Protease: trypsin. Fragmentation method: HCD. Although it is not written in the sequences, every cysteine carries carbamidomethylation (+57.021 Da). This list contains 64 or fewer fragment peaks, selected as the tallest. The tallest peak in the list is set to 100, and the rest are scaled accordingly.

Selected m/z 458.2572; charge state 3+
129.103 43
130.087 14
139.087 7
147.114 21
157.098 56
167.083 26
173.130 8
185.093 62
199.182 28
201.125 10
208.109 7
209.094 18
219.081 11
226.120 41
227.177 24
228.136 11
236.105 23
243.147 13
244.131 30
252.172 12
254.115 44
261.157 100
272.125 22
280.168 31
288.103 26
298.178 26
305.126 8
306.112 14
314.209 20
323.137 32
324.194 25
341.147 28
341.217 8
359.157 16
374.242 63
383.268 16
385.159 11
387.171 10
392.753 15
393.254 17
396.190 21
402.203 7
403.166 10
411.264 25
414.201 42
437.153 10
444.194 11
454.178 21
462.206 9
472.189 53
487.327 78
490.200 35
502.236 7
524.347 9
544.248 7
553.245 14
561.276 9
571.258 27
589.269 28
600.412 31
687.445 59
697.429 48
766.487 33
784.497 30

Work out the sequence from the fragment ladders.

For precursor m/z 458.2572 and charge 3+: neutral mass 1371.750 Da.

y series, C-terminal end first, starting from the mass of water plus a proton (19.018):
y1 147.114: +128.096 = K
y2 261.157: +114.043 = N
y3 374.242: +113.085 = L/I
y4 487.327: +113.085 = L/I
y5 600.412: +113.085 = L/I
y6 687.445: +87.033 = S
y7 784.497: +97.052 = P
What remains between the final y ion and the whole peptide (MH+)? 588.26 = a stretch of undetermined residues

From the N-terminus, the b series, with one proton (1.007) as its origin:
b2 185.093: +184.086 = a gap, perhaps P + S
b3 272.125: +87.032 = S
b4 359.157: +87.032 = S
b5 490.200: +131.043 = M
b6 589.269: +99.069 = V

Together the steps give [184.086 Da]SSMVPSLLLNK, with each open stretch written as its mass. Each L may be isoleucine.

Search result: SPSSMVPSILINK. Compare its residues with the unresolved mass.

184.086 Da is SP, whose residues add up to 184.085.
Whole peptide: calculated 1371.743 Da, measured 1371.750.

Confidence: confident
Annotated peaks:
* 147.114 = y1+
* 261.157 = y2+
* 374.242 = y3+
* 487.327 = y4+
* 600.412 = y5+
* 687.445 = y6+
* 784.497 = y7+
* 392.753 = y7++
* 185.093 = b2+
* 272.125 = b3+
* 359.157 = b4+
* 490.200 = b5+
* 589.269 = b6+
* 129.103 = y1-H2O+
* 130.087 = y1-NH3+
* 243.147 = y2-H2O+
* 766.487 = y7-H2O+
* 167.083 = b2-H2O+
* 254.115 = b3-H2O+
* 341.147 = b4-H2O+
* 472.189 = b5-H2O+
* 571.258 = b6-H2O+
* 157.098 = a2+
* 244.131 = a3+
* 462.206 = a5+
* 561.276 = a6+
* 173.130 = int SI-CO
* 199.182 = int IL-CO
* 201.125 = int SI
* 219.081 = int SM
* 227.177 = int IL
* 228.136 = int IN
* 280.168 = int PSI-H2O
* 288.103 = int SSM-H2O
* 298.178 = int PSI
* 306.112 = int SSM
* 314.209 = int SIL
* 403.166 = int PSSM
* 411.264 = int PSIL
* 502.236 = int PSSMV
* 524.347 = int PSILI